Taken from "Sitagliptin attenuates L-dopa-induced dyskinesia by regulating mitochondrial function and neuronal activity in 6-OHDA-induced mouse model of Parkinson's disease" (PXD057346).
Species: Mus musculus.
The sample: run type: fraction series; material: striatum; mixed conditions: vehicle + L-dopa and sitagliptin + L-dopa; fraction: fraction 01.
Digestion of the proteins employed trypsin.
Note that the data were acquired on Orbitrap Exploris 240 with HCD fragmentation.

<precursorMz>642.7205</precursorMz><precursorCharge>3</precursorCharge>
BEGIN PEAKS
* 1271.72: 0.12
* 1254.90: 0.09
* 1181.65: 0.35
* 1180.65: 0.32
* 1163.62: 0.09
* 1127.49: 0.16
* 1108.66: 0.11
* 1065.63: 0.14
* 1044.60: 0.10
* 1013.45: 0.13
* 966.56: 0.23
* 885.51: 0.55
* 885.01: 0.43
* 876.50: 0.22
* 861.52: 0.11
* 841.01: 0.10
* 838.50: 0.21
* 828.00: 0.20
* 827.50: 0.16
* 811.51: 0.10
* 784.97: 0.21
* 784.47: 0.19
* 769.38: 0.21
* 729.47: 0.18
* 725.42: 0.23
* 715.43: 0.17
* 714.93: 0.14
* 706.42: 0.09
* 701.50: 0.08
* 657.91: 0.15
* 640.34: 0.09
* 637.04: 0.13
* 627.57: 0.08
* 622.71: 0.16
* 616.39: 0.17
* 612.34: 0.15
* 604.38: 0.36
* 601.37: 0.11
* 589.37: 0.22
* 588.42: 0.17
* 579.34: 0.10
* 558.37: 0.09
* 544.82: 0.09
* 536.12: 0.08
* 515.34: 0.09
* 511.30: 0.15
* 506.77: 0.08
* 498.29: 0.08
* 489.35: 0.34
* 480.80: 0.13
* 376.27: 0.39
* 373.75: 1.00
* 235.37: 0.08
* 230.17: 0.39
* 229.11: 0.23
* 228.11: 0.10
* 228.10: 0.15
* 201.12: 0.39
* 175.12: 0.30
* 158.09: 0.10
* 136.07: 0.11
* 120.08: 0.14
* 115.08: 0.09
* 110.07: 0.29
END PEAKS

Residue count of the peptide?
Its length is 14 residues.

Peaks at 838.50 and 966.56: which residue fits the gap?
That is a gap of 128.06, so it matches glutamine (Q) (residue mass 128.06).

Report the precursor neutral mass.
It is 1925.140 Da, since (m/z − 1.00728) × 3 gives that value.

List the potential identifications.
DLLRNLLQVDLTK[+229.1629]R (0.99)

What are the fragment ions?
158.09 (y1-NH3), 175.12 (y1), 201.12 (a2), 229.11 (b2), 230.17 (tag ion), 373.75 (y4 2+), 480.80 (y6 2+), 498.29 (b4), 515.34 (y2-NH3), 544.82 (y7 2+), 601.37 (y8 2+), 604.38 (y13 3+), 612.34 (b5), 616.39 (y3-NH3), 637.04 (precursor-NH3 3+), 657.91 (y9 2+), 706.42 (y10-NH3 2+), 714.93 (y10 2+), 715.43 (y10 2+ iso1), 725.42 (b6), 729.47 (y4-NH3), 784.47 (y11-NH3 2+), 784.97 (y11-NH3 2+ iso1), 838.50 (b7), 841.01 (y12-NH3 2+), 861.52 (y5), 966.56 (b8), 1065.63 (b9), 1163.62 (b10-NH3), 1180.65 (b10), 1181.65 (b10 iso1)